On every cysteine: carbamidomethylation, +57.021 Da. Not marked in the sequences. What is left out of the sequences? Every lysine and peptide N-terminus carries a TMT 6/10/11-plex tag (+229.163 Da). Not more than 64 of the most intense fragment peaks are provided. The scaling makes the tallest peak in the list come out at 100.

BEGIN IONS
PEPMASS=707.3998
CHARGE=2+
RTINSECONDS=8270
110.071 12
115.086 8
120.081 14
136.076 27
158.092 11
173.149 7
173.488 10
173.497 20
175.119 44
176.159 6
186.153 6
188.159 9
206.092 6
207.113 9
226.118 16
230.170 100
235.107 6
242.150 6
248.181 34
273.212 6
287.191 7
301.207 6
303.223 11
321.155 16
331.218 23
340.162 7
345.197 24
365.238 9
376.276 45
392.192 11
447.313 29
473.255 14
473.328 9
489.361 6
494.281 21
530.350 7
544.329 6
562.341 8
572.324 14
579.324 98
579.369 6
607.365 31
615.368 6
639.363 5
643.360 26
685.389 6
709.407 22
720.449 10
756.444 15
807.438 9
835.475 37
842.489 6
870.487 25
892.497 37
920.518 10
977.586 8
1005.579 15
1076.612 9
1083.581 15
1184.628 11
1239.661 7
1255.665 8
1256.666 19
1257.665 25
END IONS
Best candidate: TYLLDGIAYR (0.99)
Chemical formula: C63[13C]4H105N14[15N]O18; Mass error: -1.1 ppm; Explained intensity: 52%; Backbone bonds with an ion: 9 of 9; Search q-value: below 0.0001; Order not shown by the fragments: none
Assigned peaks: y1 at 175.119 | y5 at 579.324 | y7 at 807.438 | y8 at 920.518 | y9 at 1083.581 | b1 at 331.218 | b2 at 494.281 | b3 at 607.365 | b4 at 720.449 | b5 at 835.475 | b6 at 892.497 | b7 at 1005.579 | b8 at 1076.612 | y1-NH3 at 158.092 | y2-NH3 at 321.155 | y3-NH3 at 392.192 | a1 at 303.223 | a3 at 579.369 | a7 at 977.586 | int(AY-CO) at 207.113 | int(AY) at 235.107 | int(GIA) at 242.150 | immonium Y at 136.076 | whole tag at 230.170

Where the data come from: Organism(s): Sus scrofa domesticus. Sample conditions: strain: Large White; material: myocardial tissue. For digestion, trypsin was used. Instrument: Orbitrap Fusion, HCD.